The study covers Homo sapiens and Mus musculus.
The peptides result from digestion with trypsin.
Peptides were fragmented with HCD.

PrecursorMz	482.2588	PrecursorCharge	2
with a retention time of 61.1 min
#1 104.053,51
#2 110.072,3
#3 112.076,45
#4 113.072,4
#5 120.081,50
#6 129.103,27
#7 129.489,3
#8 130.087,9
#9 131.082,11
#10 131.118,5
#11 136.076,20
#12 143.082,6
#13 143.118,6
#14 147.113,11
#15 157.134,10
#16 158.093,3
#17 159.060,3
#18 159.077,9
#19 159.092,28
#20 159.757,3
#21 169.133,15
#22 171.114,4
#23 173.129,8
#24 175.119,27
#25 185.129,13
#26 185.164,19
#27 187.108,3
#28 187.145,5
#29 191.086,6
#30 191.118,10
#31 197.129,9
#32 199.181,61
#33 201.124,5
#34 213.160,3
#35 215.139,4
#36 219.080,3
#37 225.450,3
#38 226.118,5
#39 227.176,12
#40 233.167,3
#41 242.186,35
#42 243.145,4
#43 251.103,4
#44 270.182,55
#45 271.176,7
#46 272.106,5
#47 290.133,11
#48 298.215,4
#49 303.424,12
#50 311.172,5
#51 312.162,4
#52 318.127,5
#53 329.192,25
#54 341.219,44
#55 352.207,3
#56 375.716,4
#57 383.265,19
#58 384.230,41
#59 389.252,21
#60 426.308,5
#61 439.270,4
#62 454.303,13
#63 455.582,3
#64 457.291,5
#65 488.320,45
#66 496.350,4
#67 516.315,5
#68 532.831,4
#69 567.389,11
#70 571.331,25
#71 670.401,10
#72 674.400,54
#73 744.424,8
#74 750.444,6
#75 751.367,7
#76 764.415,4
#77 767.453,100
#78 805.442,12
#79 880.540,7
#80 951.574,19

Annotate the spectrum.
{"175.119": "y1 +R", "389.252": "y3 +TI", "488.320": "y4 +V", "674.400": "y5 +W", "805.442": "y6 +M", "159.077": "b2 +AS", "158.093": "y1-NH3", "271.176": "y2-NH3", "329.192": "y5-NH3++", "272.106": "b3-H2O", "131.082": "a2", "104.053": "imm. M", "159.092": "imm. W"}

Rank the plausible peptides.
{"ASMWVTIR": "probable"}

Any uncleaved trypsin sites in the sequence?
None were missed.

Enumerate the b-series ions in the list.
b2.

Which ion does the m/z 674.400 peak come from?
At m/z 674.400: y5, corresponding to the last 5 residues (WVTIR), charge 1+.